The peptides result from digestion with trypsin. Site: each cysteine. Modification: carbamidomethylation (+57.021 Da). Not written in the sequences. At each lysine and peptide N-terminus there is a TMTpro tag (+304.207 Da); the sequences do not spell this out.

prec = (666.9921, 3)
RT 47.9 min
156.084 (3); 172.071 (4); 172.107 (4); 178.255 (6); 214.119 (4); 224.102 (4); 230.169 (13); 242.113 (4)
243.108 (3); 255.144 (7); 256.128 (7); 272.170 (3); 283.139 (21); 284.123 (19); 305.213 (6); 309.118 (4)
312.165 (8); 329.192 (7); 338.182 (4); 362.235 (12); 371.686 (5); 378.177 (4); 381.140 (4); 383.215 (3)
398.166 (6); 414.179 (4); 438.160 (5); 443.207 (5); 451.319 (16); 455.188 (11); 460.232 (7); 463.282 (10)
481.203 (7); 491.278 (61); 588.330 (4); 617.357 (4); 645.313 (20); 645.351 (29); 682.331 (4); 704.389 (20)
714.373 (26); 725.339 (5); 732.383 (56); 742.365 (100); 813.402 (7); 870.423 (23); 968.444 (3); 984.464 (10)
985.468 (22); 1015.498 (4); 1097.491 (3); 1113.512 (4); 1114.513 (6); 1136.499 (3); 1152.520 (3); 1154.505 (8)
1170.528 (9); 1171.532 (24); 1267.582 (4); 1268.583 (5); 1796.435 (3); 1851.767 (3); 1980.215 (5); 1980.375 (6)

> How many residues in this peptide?
18 residues long.

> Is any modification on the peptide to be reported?
No, there is none to report.

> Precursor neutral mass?
The value is 1997.954 Da, the product of (m/z − 1.00728) and 3.

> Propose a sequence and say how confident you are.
{"GEPGSPGENGAPGQMGPR": 0.99}

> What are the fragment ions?
742.365 = y7, 491.278 = b2, 732.383 = b5, 645.351 = b4, 714.373 = b5-H2O, 870.423 = y9, 283.139 = int. PGQ, 645.313 = y6, 704.389 = a5, 284.123 = int. EPG, 362.235 = b1, 455.188 = int. PGENG, 984.464 = y10, 463.282 = a2, 1170.528 = y12, 312.165 = y3-NH3, 255.144 = y2-NH3, 460.232 = y4, 813.402 = y8, 329.192 = y3, 398.166 = int. PGEN, 305.213 = intact tag, 1114.513 = y11 13C, 371.686 = y7++, 725.339 = y7-NH3, 1268.583 = y13 13C, 443.207 = y4-NH3, 224.102 = int. PGS-H2O, 1113.512 = y11, 242.113 = int. PGS, 1015.498 = b8, 172.071 = int. NG, 588.330 = b3, 414.179 = int. PGQM, 1267.582 = y13, 617.357 = a4, 243.108 = int. NGA, 272.170 = y2, 1152.520 = y12-H2O

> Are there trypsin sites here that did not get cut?
No site was missed.

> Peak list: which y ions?
y2, y3, y4, y6, y7, y8, y9, y10, y11, y12 and y13.

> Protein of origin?
Collagen alpha-1(I) chain (COL1A1, P02452), residues 287 to 304.

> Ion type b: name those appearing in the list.
b1, b2, b3, b4, b5 and b8.